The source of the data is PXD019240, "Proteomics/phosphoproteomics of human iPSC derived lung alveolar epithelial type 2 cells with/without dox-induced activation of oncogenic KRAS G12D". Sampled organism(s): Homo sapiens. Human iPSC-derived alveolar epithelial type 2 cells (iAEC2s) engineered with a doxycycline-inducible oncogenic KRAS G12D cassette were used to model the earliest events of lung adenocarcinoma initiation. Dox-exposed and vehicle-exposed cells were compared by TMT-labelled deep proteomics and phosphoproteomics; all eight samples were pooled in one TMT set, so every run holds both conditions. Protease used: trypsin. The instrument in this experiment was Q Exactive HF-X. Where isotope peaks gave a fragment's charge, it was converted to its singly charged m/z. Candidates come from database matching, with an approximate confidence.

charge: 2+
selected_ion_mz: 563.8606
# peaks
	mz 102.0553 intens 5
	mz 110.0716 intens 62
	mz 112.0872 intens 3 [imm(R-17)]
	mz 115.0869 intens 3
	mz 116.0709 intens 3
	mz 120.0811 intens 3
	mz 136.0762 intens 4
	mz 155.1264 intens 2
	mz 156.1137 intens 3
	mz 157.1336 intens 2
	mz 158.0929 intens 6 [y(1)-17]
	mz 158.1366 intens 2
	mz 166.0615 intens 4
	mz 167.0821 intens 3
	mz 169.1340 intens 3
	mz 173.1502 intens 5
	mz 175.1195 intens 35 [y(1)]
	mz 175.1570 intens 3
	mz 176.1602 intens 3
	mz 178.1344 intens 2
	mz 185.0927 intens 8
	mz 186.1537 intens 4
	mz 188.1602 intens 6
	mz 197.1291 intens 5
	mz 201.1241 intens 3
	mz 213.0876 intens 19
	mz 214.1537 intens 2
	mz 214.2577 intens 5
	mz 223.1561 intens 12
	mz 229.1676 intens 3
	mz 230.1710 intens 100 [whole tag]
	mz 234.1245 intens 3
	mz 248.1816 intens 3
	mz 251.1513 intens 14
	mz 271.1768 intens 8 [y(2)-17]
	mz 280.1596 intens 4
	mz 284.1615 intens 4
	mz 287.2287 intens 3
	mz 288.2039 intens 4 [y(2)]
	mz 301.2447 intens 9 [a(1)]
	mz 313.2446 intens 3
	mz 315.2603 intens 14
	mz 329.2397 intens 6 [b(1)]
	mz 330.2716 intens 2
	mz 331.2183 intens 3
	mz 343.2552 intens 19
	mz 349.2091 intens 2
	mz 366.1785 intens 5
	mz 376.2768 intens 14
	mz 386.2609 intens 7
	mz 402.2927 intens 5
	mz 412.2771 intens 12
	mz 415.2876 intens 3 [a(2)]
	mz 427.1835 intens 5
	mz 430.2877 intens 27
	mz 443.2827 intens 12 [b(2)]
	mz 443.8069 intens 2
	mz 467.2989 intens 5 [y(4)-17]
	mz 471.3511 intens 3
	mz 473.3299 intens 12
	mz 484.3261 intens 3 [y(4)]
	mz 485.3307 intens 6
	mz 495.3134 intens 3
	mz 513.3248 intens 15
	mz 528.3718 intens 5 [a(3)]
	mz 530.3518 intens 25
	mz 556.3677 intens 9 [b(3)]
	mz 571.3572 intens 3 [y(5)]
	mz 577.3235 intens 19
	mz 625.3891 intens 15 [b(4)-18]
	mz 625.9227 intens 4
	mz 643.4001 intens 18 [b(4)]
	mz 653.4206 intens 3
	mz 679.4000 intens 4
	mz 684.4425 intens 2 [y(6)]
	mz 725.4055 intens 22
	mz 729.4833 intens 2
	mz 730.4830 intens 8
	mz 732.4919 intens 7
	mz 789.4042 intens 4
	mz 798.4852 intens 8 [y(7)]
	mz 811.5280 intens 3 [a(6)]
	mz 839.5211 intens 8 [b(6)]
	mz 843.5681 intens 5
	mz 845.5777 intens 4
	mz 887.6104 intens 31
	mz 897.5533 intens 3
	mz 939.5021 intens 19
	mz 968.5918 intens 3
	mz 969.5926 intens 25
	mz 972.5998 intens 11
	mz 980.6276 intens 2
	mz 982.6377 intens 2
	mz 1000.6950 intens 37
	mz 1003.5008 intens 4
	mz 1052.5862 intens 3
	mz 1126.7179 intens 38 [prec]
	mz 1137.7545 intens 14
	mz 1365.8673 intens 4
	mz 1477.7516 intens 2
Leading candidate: [+229.1629]-VNLSPVIR
Match confidence: high
Modified residues: a TMT 6/10/11-plex tag on the N-terminus
Elemental formula: C48[13C]4H92N13[15N]O13
Calculated mass: 1125.7073 Da
Cleavages seen: 6 of 7
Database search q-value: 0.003
Protein: Coiled-coil domain-containing protein 71 (CCDC71, Q8IV32)
Observed mass: 1125.707 Da